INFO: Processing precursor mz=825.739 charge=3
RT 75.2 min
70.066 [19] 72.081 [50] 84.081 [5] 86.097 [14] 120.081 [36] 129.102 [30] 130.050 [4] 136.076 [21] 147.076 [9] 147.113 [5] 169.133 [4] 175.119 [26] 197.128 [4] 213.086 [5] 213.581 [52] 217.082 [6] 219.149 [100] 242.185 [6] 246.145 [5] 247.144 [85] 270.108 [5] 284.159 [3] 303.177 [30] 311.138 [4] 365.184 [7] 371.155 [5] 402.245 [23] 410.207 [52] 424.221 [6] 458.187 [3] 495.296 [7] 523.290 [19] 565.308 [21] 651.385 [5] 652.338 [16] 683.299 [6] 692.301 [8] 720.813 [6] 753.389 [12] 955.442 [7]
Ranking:
1. VFYLKPVSTGPDSESDTSYVQR - 0.99
Mods: none | Explained intensity: 84% | From protein: Dethiobiotin synthase (CNAG_06739, J9VI45) | Residues: 48-69 | Organism: Cryptococcus neoformans | Measured neutral mass: 2474.195 Da
Ions assigned:
219.149: a2
247.144: b2
410.207: b3
72.081: imm V
120.081: imm F
303.177: y2
175.119: y1
402.245: y3
136.076: imm Y
565.308: y4
70.066: imm P
523.290: b4
652.338: y5
86.097: imm L/I
753.389: y6
692.301: y12++
955.442: y8
495.296: a4
217.082: internal-SE
720.813: y13++
424.221: internal-FYL
683.299: y12-H2O++
242.185: internal-LK
270.108: internal-GPD
651.385: b5
84.081: imm K-NH3
213.086: internal-PD
371.155: internal-TGPD
197.128: internal-PV
169.133: internal-PV-CO
311.138: internal-FY
284.159: internal-PVS

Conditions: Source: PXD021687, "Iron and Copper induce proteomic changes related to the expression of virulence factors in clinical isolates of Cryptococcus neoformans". This one is from Cryptococcus neoformans VNI. Cells were broken by bead beating in lysis buffer and the cytoplasmic extract was cleaned on a concentrator gel. Proteins were reduced, alkylated and digested in-gel with trypsin. Label-free nanoLC-MS/MS was run on an EASY-nLC1000 with a Q Exactive HF. Digestion enzyme: trypsin. Spectrometer: Q Exactive HF.